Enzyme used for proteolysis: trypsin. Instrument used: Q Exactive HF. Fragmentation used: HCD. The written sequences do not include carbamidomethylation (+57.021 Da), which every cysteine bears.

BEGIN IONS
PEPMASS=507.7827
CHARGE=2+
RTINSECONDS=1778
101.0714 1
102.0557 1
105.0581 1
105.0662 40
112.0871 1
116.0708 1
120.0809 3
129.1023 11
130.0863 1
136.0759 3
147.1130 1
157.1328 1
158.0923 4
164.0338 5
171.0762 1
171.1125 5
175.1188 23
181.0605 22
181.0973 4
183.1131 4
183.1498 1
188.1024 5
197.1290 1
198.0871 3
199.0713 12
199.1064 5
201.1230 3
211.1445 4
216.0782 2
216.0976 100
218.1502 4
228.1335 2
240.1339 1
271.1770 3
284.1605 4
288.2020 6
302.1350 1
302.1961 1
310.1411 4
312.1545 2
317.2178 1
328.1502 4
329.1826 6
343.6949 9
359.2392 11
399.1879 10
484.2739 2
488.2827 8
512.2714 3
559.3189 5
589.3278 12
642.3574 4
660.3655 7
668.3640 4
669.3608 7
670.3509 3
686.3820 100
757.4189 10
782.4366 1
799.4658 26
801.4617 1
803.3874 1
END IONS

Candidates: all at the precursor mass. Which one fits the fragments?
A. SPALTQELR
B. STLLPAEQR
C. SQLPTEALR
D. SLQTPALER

C
Count the b and y ions that match: 2 for A, 1 for B, 10 for C and 6 for D.

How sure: secure
Assignments: 686.3820 -> y6, 216.0976 -> b2, 799.4658 -> y7, 175.1188 -> y1, 199.0713 -> b2-NH3, 589.3278 -> y5, 359.2392 -> y3, 399.1879 -> int PTEA, 343.6949 -> y6 2+, 488.2827 -> y4, 669.3608 -> y6-NH3, 288.2020 -> y2, 329.1826 -> b3, 171.1125 -> int PT-CO, 188.1024 -> a2, 199.1064 -> int PT, 158.0923 -> y1-NH3, 211.1445 -> int LP, 328.1502 -> int PTE, 310.1411 -> int PTE-H2O, 181.0973 -> int PT-H2O, 512.2714 -> int PTEAL, 198.0871 -> b2-H2O, 271.1770 -> y2-NH3, 312.1545 -> b3-NH3, 112.0871 -> Imm-R-NH3, 782.4366 -> y7-NH3, 183.1498 -> int LP-CO, 302.1350 -> int TEA, 102.0557 -> Imm-E, 101.0714 -> Imm-Q